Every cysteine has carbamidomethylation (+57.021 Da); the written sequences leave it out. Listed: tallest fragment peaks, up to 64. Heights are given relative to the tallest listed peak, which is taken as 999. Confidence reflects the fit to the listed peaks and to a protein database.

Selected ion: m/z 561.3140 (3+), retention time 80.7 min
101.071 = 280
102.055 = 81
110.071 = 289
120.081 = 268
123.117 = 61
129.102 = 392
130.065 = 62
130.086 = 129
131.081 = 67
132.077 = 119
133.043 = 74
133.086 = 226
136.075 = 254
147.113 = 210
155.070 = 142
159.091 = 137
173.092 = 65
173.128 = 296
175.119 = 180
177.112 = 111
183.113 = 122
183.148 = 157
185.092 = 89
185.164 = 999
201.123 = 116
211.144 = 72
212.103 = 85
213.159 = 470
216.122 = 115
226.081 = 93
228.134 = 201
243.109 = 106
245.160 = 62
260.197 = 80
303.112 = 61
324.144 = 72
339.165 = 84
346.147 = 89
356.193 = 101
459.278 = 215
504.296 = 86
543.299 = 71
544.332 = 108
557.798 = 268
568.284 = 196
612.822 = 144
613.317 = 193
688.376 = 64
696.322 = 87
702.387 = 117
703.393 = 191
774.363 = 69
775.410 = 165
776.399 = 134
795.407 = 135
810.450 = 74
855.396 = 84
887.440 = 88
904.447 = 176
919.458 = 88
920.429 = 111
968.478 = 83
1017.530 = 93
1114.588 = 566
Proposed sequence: LVLNQPLQ(deam)SYHQLK
How sure: very high, 98%
PTMs: deamidation on Q8 | Theoretical neutral mass: 1680.9199 Da | Precursor error: +0.2 ppm | Protein: Protein-glutamine gamma-glutamyltransferase 4 (TGM4, P49221) | Residues: 46-59 | Neutral mass: 1680.920 Da | Order not fixed by the main ion series: L1-V2, L3-Q5, Y10-Q12
Assignments:
* 101.071 = imm. Q
* 110.071 = imm. H
* 129.102 = y1-H2O
* 130.086 = y1-NH3
* 136.075 = imm. Y
* 147.113 = y1
* 183.148 = internal PL-CO
* 185.164 = a2
* 211.144 = internal PL
* 213.159 = b2
* 228.134 = internal LN
* 243.109 = internal NQ
* 260.197 = y2
* 356.193 = internal LNQ
* 557.798 = y9^2
* 612.822 = y10-H2O^2
* 613.317 = y10-NH3^2
* 688.376 = y5
* 775.410 = y6
* 904.447 = y7
* 1017.530 = y8
* 1114.588 = y9

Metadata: Sampled organism(s): Homo sapiens. Conditions of this sample: material: ejaculated spermatozoa. The digest was prepared with trypsin. Fragmentation by HCD.